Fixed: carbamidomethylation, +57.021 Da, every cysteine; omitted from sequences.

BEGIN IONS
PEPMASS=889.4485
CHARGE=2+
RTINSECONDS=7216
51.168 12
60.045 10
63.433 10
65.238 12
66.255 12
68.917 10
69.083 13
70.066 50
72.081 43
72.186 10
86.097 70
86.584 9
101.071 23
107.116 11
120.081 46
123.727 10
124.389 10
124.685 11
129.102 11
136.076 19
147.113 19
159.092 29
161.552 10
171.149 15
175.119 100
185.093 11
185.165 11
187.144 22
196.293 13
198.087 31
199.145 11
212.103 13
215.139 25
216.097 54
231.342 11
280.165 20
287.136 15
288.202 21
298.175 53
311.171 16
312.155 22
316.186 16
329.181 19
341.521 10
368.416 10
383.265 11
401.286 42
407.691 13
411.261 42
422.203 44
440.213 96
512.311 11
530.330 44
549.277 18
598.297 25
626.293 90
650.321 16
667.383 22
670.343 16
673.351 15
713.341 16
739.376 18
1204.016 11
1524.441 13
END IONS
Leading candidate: [Gln->pyro-Glu]-QISQWLENEHELLR
Reliability: almost certain
Precursor error: +1.7 ppm
Share of listed intensity explained: 45%
Backbone bonds with an ion: 9 of 13
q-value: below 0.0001
Measured neutral mass: 1776.882 Da
Identified fragments:
60.045: imm(S)
86.097: imm(L/I)
101.071: imm(Q)
159.092: imm(W)
175.119: y1
288.202: y2
311.171: internal ISQ-H2O
312.155: b3
329.181: internal ISQ
401.286: y3
422.203: b4-H2O
440.213: b4
530.330: y4
598.297: a5
626.293: b5
667.383: y5
739.376: b6

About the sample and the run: The sample is from Cryptococcus neoformans VNI. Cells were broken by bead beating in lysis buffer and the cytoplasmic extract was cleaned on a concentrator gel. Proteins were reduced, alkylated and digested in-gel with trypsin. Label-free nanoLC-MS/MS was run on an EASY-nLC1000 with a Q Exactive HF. Proteins were proteolysed with trypsin. Data acquired on Q Exactive HF.